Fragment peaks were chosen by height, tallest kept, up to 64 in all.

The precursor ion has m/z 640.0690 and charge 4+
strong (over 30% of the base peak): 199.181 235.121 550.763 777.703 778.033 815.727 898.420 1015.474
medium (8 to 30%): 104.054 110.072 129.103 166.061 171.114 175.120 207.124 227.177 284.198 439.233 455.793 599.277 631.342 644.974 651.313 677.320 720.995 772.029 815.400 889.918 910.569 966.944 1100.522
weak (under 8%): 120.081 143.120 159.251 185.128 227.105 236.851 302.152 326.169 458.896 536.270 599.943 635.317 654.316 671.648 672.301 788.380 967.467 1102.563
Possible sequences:
#1 ILGLMPHPEAFNHPTNHPDYTR: 99%
Modifications: none | Chemical formula: C115H169N33O32S | Monoisotopic mass: 2556.2332 Da | Precursor error: +5.3 ppm | Share of listed intensity explained: 82% | Backbone bonds with an ion: 12 of 21 | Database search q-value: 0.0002 | From protein: Phosphoribosylformylglycinamidine synthase (C3Y92_11965, A0A4P6HRH7) | Location: 227-248 | Residues whose order the peaks leave open: P8-H13, P14-N16, P18-D19, Y20-T21
Matched peaks: 175.120 [y(1)+ +R], 439.233 [y(3)+ +YT], 651.313 [y(5)+ +PD], 788.380 [y(6)+ +H], 1100.522 [y(9)+ +PTN], 550.763 [y(9)++], 898.420 [y(15)++], 599.277 [y(15)+++], 966.944 [y(16)++ +H], 644.974 [y(16)+++], 1015.474 [y(17)++ +P], 677.320 [y(17)+++], 720.995 [y(18)+++ +M], 777.703 [y(20)+++ +GL], 815.400 [y(21)+++ +L], 227.177 [b(2)+ +IL], 284.198 [b(3)+ +G], 889.918 [y(15)-NH3++], 199.181 [a(2)+], 143.120 [int(LG-CO)], 171.114 [int(LG)], 207.124 [int(PH-CO)], 227.105 [int(PE)], 235.121 [int(PH)], 104.054 [imm M], 110.072 [imm H], 120.081 [imm F], 778.033 [y(20)+++ M+1], 815.727 [y(21)+++ M+1]

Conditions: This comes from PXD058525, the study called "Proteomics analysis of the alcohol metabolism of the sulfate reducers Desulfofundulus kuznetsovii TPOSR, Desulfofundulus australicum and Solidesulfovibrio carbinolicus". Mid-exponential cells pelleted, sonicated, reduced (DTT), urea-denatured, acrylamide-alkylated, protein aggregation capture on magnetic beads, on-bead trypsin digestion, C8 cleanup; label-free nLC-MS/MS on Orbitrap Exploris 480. Conditions of this sample: material: cells; genotype: wild type; treatment: electron donor: ethanol; dose: 20 mM; medium: sulfate basal medium with cobalt and vitamin B12; time: mid-exponential phase. Protease: trypsin. Recorded with HCD fragmentation (instrument: Orbitrap Exploris 480).